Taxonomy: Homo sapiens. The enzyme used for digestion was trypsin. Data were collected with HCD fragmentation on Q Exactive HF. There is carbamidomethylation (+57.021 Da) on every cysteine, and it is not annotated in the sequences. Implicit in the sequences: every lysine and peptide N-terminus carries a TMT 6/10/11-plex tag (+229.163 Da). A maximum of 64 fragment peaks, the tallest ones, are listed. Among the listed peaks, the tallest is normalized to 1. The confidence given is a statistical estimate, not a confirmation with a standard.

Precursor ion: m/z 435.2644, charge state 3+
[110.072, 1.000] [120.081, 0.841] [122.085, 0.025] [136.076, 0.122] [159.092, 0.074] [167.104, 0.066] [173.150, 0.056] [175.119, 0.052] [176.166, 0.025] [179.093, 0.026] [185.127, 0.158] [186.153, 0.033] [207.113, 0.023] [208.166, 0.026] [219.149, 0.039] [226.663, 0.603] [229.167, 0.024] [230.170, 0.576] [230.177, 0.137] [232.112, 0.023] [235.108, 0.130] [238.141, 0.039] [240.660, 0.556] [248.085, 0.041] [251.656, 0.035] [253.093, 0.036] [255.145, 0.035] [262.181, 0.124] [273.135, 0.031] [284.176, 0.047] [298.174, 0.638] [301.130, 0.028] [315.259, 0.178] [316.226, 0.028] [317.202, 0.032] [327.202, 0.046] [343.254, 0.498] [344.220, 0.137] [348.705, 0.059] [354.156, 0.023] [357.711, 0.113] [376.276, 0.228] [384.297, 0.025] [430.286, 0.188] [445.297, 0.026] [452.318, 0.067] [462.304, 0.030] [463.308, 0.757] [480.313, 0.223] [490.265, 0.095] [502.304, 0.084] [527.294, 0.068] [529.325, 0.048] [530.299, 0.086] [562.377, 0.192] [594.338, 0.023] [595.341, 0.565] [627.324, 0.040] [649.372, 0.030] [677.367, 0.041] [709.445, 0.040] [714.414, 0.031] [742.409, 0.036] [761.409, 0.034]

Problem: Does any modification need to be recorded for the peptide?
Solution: None to report.

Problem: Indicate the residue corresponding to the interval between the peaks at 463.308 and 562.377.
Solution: Observed 99.069, residue mass 99.068, matched to valine (V).

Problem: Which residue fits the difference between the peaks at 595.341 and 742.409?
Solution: For a gap of 147.068, the match is phenylalanine (F), with residue mass 147.068.

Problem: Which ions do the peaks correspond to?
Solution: 110.072 -> Imm-H; 120.081 -> Imm-F; 463.308 -> y2; 298.174 -> b3(2+); 230.170 -> cleaved tag; 595.341 -> b3; 240.660 -> b2(2+); 343.254 -> b1; 376.276 -> y1; 480.313 -> b2; 562.377 -> y3; 315.259 -> a1; 452.318 -> a2; 709.445 -> y4; 253.093 -> internal HD; 742.409 -> b4; 714.414 -> a4; 462.304 -> b2-H2O; 445.297 -> y2-H2O

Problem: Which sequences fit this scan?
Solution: LHDFVSK 99%